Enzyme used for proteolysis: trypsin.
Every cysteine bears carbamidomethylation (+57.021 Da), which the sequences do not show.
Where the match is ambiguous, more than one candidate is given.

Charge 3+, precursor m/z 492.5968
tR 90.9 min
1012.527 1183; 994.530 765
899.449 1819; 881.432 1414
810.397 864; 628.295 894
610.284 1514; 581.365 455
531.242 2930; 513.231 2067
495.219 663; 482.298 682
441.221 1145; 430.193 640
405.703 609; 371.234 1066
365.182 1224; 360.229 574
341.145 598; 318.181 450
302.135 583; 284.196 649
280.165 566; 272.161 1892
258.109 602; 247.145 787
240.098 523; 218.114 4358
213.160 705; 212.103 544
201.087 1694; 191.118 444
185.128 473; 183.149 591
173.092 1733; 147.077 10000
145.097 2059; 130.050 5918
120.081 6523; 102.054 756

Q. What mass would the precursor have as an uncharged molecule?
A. With 1.00728 as the proton mass, (m/z − 1.00728) × 3 = 1474.769 Da.

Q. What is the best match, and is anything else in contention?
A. {"TAEQTPLSALVFAQ": 0.99}

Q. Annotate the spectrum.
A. 102.05 E immonium, 120.08 F immonium, 130.05 y1-NH3+, 145.10 a2+, 147.08 y1+, 173.09 b2+, 185.13 int. AL, 201.09 y2-NH3+, 213.16 int. LV, 218.11 y2+, 240.10 int. EQ-H2O, 247.15 int. VF, 258.11 int. EQ, 272.16 int. LSA, 284.20 int. ALV, 302.14 b3+, 318.18 int. VFA, 360.23 int. LVF, 365.18 y3+, 430.19 b4+, 482.30 int. PLSAL, 513.23 b5-H2O+, 531.24 b5+, 581.37 int. PLSALV, 610.28 b6-H2O+, 628.30 b6+, 810.40 b8-H2O+, 881.43 b9-H2O+, 899.45 b9+, 994.53 b10-H2O+, 1012.53 b10+

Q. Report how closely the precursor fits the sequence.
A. The calculated value is m/z 492.5962, and the resulting error is +1.2 ppm.

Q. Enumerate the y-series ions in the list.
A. y1, y2 and y3.

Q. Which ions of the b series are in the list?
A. b2, b3, b4, b5, b6, b9 and b10.

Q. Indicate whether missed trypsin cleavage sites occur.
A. No site was missed.